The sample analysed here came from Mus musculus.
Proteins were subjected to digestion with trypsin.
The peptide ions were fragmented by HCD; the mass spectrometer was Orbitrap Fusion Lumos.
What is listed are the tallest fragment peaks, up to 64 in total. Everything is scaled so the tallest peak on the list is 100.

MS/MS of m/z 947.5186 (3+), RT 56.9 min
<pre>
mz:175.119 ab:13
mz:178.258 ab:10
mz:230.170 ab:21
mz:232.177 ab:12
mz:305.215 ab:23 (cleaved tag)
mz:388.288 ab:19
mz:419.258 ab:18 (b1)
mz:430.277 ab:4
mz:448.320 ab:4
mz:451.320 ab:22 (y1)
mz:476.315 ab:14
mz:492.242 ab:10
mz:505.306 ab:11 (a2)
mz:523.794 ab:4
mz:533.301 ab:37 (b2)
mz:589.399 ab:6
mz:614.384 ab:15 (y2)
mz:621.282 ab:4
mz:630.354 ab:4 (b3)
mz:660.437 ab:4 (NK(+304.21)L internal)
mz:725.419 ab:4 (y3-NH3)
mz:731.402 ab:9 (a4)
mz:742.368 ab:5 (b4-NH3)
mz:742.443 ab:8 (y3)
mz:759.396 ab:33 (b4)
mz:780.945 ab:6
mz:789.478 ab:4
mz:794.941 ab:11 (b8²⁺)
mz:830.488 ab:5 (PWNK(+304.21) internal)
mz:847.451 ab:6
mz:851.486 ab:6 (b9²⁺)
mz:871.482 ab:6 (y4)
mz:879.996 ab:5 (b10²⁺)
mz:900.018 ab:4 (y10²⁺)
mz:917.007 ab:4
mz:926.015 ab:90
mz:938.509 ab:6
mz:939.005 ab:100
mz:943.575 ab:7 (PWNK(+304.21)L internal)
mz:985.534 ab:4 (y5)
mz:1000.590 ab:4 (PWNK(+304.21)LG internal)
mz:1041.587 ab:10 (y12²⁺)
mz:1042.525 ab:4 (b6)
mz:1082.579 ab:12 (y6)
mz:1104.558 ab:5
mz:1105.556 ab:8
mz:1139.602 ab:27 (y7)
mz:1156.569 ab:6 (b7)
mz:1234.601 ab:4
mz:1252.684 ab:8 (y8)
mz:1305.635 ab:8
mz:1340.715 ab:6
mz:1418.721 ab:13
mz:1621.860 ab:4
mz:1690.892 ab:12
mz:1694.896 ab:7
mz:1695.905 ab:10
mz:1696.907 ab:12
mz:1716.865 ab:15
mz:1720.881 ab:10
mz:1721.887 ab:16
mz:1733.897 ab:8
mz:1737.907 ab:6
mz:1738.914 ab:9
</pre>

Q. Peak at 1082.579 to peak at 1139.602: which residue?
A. gap=57.023; residue=glycine (G); residue mass=57.021

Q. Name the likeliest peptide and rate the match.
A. (+304.21)-NNPEPWNK(+304.21)LGPNEQYK(+304.21) (highly likely, 90%)

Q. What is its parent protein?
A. Cytochrome c oxidase subunit NDUFA4 (Ndufa4, Q62425), residues 49 to 64.

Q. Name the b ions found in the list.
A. b1, b2, b3, b4, b6, b7, b8, b9 and b10.

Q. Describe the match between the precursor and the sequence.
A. A theoretical m/z of 947.5219 puts the error at -3.5 ppm.

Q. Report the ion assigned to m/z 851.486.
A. The m/z 851.486 peak is b9²⁺, meaning the first 9 residues (NNPEPWNKL), charge 2+.